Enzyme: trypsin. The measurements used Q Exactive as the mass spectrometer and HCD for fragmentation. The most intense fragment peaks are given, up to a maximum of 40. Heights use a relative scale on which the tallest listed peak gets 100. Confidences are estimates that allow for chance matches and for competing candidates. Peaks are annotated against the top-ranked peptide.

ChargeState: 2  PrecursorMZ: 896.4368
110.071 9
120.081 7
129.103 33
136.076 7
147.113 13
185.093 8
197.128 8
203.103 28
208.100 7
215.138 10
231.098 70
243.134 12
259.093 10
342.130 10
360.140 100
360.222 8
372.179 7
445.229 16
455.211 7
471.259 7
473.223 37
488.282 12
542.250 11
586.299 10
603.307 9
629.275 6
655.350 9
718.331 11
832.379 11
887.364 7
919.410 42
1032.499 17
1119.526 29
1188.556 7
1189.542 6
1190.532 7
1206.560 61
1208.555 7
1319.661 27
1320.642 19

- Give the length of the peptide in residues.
  Length: 16 residues.

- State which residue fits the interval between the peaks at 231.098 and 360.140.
  Measured gap 129.042 versus residue mass 129.043: a match to glutamate (E).

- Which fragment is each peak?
  147.113 → y1 +K
360.222 → y3 +NV
488.282 → y4 +Q
603.307 → y5 +D
718.331 → y6 +D
832.379 → y7 +N
919.410 → y8 +S
1032.499 → y9 +L
1119.526 → y10 +S
1206.560 → y11 +S
231.098 → b2 +TE
360.140 → b3 +E
473.223 → b4 +I
1189.542 → b11
129.103 → y1-H2O
471.259 → y4-NH3
1188.556 → y11-H2O
342.130 → b3-H2O
455.211 → b4-H2O
203.103 → a2
445.229 → a4
215.138 → EI-CO internal
243.134 → EI internal
259.093 → EE internal

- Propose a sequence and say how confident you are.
  #1 TEEILSSLSNDDQNVK (confidence 0.99)

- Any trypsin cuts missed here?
  The peptide contains none.

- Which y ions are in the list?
  y1, y3, y4, y5, y6, y7, y8, y9, y10 and y11.

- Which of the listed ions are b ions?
  b2, b3, b4 and b11.

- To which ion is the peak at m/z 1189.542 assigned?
  You are looking at b11 at m/z 1189.542, which corresponds to the first 11 residues (TEEILSSLSND), charge 1+.